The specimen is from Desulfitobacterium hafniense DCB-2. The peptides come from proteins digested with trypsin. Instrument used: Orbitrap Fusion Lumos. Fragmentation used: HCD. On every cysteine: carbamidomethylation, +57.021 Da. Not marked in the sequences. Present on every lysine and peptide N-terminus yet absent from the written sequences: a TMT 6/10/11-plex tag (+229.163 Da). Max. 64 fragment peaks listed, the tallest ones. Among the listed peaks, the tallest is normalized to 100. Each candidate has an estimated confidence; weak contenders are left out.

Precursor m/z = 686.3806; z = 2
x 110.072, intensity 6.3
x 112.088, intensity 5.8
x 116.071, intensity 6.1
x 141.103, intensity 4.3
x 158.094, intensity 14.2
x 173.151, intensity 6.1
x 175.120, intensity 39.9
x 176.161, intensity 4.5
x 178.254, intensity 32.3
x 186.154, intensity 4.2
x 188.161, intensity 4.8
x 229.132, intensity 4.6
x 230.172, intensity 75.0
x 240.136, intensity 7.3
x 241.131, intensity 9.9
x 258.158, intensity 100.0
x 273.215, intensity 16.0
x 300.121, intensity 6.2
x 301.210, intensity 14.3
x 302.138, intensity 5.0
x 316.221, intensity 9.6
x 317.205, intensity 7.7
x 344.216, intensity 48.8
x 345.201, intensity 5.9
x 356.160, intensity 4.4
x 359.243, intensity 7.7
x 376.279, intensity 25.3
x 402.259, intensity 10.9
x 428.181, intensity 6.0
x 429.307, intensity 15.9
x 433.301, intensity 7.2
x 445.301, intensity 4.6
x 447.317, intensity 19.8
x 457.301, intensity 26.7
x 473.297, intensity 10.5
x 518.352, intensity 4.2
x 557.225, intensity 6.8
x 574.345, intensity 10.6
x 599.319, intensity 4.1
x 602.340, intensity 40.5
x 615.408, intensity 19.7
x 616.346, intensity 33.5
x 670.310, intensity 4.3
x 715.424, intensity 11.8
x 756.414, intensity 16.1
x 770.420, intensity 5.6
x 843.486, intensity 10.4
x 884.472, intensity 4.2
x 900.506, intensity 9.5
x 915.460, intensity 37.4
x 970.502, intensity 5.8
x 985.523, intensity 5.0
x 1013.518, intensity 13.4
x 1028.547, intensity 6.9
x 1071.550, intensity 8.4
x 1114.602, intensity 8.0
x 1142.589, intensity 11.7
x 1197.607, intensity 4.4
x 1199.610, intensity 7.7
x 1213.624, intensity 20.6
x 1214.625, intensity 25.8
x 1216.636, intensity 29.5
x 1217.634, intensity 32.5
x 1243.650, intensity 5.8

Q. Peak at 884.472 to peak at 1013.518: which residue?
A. The gap equals 129.046 and corresponds to glutamate (E), which has a residue mass of 129.043.

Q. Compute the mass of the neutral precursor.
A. The calculation (m/z − 1.00728) × 2 returns 1370.747 Da.

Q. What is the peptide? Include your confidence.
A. NIPSDQEIAR, 99%

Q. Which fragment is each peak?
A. 175.120 is y1+, 359.243 is y3+, 616.346 is y5+, 915.460 is y8+, 1028.547 is y9+, 344.216 is b1+, 457.301 is b2+, 756.414 is b5+, 884.472 is b6+, 1013.518 is b7+, 158.094 is y1-NH3+, 229.132 is y2-NH3+, 599.319 is y5-NH3+, 316.221 is a1+, 429.307 is a2+, 985.523 is a7+, 300.121 is PSD internal, 428.181 is PSDQ internal, 557.225 is PSDQE internal, 670.310 is PSDQEI internal, 112.088 is Imm-R-NH3, 230.172 is whole tag

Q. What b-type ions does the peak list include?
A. b1, b2, b5, b6 and b7.

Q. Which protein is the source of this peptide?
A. Extracellular ligand-binding receptor (Dhaf_0110, B8FZ96), residues 146 to 155.

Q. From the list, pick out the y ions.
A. y1, y3, y5, y8 and y9.